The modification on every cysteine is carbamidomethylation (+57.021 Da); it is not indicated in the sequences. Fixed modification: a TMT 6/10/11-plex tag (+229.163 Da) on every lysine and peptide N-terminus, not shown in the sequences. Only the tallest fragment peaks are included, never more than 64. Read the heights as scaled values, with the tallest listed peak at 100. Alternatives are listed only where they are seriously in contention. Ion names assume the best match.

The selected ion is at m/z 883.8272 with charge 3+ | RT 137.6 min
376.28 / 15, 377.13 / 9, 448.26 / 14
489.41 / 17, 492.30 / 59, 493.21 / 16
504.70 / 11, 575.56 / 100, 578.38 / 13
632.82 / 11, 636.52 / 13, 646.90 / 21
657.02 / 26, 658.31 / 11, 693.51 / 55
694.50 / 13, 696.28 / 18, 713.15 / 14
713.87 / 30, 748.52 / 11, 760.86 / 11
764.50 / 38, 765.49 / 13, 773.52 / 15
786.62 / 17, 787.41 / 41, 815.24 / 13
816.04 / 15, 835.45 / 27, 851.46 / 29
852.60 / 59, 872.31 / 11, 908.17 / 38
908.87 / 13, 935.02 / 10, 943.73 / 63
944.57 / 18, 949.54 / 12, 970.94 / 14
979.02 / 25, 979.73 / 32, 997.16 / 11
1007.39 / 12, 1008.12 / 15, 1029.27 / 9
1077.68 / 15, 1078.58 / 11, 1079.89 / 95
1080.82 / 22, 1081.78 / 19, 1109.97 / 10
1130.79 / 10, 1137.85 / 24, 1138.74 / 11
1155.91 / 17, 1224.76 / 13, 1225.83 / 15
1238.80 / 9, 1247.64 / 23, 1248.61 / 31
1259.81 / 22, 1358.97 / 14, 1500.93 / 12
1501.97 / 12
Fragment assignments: 376.28: y1 | 489.41: y2 | 636.52: y3 | 693.51: y4 | 764.50: y5 | 835.45: y6 | 949.54: y7 | 1077.68: y9 | 1224.76: y10 | 1500.93: y12 | 1079.89: y16 2+ | 492.30: b2 | 575.56: b6 2+ | 657.02: b7 2+ | 713.87: b8 2+ | 787.41: b9 2+ | 851.46: b11 2+ | 908.17: b12 2+ | 943.73: b13 2+ | 979.02: b14 2+ | 1137.85: b17 2+ | 493.21: b2 13C | 694.50: y4 13C | 765.49: y5 13C | 1078.58: y9 13C | 1501.97: y12 13C
Putative peptide: FN(deam)KGQDYLFGANAAGFLK
How sure: high
PTMs: deamidation on N2
Molecular formula: C116[13C]12H192N25[15N]3O32
Intensity explained: 57%
Cleavages seen: 12 of 17
Neutral mass: 2648.460 Da
Residues the ladder does not order: F1-N2, K3-D6, G10-A11

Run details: This one is from Paratrimastix pyriformis. The sample: material: cells; tmt channels: differential centrifugation subcellular fractions (LOPIT). The digestion used trypsin. How were the spectra acquired? On Orbitrap Fusion, using CID. MS2 resolution: low (0.5 m/z tolerance).